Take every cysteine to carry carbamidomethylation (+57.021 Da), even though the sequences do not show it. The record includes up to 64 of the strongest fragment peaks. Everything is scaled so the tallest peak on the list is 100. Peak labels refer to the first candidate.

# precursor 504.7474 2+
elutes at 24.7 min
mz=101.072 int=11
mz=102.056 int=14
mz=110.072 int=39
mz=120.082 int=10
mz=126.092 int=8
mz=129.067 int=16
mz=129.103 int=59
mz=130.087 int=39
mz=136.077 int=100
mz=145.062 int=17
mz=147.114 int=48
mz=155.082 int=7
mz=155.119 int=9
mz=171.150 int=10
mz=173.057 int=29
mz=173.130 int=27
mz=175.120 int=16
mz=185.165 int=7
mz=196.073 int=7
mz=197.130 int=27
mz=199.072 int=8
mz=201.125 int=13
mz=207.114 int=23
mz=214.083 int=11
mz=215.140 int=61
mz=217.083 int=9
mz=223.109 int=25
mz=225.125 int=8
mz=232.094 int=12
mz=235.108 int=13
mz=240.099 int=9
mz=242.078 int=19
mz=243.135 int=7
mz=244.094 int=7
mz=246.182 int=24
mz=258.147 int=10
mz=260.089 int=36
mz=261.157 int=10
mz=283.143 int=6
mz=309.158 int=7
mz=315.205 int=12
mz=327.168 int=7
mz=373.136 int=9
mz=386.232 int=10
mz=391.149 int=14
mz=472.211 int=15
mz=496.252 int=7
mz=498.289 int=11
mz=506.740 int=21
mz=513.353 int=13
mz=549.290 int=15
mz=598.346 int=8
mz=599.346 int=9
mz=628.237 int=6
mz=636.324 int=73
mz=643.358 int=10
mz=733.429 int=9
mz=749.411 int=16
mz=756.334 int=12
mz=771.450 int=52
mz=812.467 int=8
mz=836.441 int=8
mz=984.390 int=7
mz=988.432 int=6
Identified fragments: 147.114: y1 +K; 246.182: y2 +V; 549.290: y5 +SSE; 636.324: y6 +S; 749.411: y7 +I; 836.441: y8 +S; 173.057: b2 +DG; 260.089: b3 +S; 129.103: y1-H2O; 130.087: y1-NH3; 242.078: b3-H2O; 145.062: a2; 232.094: a3; 258.147: GSI internal; 391.149: SSSE internal; 102.056: immonium E
Best match: DGSISSSEVK
Conf.: high, 99%
Lower-ranked matches: none found
PTMs: none | Chemical formula: C40H69N11O19 | Precursor error: +3.1 ppm | Share of listed intensity explained: 37% | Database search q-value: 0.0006 | Protein: Coatomer subunit delta (RET2, A0A1D8PND9) | Protein positions: 331-340 | Neutral mass: 1007.480 Da | Residues the ladder does not order: D1-G2, S6-E8

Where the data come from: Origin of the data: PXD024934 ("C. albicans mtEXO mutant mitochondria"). Sample origin: Candida albicans. Experimental condition: material: isolated mitochondria; extract: FASP trypsin digest. The digesting enzyme was trypsin. The mass spectrometer used was LTQ Orbitrap Elite, with HCD as the fragmentation method.